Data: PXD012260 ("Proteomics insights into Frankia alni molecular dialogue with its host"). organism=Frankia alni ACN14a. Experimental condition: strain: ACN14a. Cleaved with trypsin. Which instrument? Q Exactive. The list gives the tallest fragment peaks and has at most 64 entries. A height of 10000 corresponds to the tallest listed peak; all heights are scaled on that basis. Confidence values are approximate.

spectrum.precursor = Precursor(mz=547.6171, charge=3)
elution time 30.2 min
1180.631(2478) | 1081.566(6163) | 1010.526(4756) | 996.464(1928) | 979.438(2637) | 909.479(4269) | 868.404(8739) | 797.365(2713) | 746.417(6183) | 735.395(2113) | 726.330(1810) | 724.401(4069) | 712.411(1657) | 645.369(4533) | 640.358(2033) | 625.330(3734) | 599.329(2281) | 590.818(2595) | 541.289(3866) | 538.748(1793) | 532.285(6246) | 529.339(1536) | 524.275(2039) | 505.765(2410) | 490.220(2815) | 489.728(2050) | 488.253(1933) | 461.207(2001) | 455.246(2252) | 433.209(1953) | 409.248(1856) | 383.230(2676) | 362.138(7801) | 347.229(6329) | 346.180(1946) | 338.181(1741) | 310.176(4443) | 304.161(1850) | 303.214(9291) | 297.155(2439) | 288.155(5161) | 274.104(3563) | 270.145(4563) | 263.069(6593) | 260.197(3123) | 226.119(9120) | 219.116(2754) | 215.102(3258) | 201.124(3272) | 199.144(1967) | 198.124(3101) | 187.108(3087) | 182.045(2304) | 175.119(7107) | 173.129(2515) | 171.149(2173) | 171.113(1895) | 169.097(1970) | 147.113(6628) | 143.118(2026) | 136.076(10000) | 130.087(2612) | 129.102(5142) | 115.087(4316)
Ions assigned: imm(Y) (136.076); y(2)+ (303.214); b(3)+ (362.138); y(1)+ (175.119); y(4)+ (532.285); y(6)+ (746.417); y(9)+ (1081.566); y(8)+ (1010.526); y(5)+ (645.369); y(7)+ (909.479); y(9)++ (541.289); b(2)+ (215.102); a(2)+ (187.108); y(10)++ (590.818); y(10)+ (1180.631); y(8)++ (505.765); y(7)++ (455.246); y(11)++ (640.358); b(4)+ (461.207); a(4)+ (433.209); internal M(+15.99)VV (346.180); b(9)+ (996.464)
First choice: VDM(+15.99)VVATYTINDKR - 99%
Formula: C70H117N19O24S
Calculated monoisotopic mass: 1639.8240 Da
Share of listed intensity explained: 41%
Cleavages seen: 11 of 13
Source protein: Glutamate binding protein of ABC transporter system (FRAAL5714, Q0RDX0)
Residues: 154-167
Residues whose order the peaks leave open: V1-D2, N11-D12